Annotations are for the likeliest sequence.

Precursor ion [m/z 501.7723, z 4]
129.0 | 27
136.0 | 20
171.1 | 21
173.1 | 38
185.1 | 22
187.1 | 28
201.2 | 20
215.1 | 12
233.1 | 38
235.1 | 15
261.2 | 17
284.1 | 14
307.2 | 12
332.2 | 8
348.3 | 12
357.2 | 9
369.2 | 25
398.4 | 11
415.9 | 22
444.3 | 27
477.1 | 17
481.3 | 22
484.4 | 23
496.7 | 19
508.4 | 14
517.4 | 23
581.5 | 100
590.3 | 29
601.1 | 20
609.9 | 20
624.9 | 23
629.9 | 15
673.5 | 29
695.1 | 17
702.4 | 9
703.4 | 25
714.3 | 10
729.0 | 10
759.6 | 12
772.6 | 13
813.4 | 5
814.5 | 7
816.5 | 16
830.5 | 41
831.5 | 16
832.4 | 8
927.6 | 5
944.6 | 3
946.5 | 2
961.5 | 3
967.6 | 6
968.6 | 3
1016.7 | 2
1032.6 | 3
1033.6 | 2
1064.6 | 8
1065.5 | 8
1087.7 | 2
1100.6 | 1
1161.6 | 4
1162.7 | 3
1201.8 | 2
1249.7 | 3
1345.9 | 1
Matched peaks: [(830.5, "y7"), (415.9, "y7^2"), (967.6, "y8 +H"), (484.4, "y8^2"), (1064.6, "y9 +P"), (1161.6, "y10 +P"), (581.5, "y10^2"), (624.9, "y11^2 +S"), (1345.9, "y12 +P"), (673.5, "y12^2"), (772.6, "y14^2 +PT"), (946.5, "y17^2 +SPY"), (201.2, "b2 +LS"), (129.0, "y1-18"), (813.4, "y7-17"), (173.1, "a2"), (136.0, "imm(Y)"), (831.5, "y7 M+1"), (968.6, "y8 M+1"), (1162.7, "y10 M+1")]
Match: LSPYPTPSPPHPLYPGRK
Certainty: very strong, 99%
Mods: none; Theoretical neutral mass: 2003.0629 Da; Precursor error: -1.4 ppm; Cleavages seen: 9 of 17; Protein: Tight junction-associated protein 1 (Tjap1, Q9DCD5); Organism: Mus musculus; Neutral mass: 2003.060 Da; Order taken from the database: P3-Y4, P5-T6, P12-K18

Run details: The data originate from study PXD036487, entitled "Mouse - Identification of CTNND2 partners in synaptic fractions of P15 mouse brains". Species sampled: Mus musculus. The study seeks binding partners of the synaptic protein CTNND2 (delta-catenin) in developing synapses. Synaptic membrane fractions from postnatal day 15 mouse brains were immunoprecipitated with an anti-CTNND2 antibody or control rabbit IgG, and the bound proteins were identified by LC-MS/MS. Digestion enzyme: trypsin. Fragmentation by HCD; spectra measured on Orbitrap Fusion. MS2 resolution: low (0.5 m/z tolerance).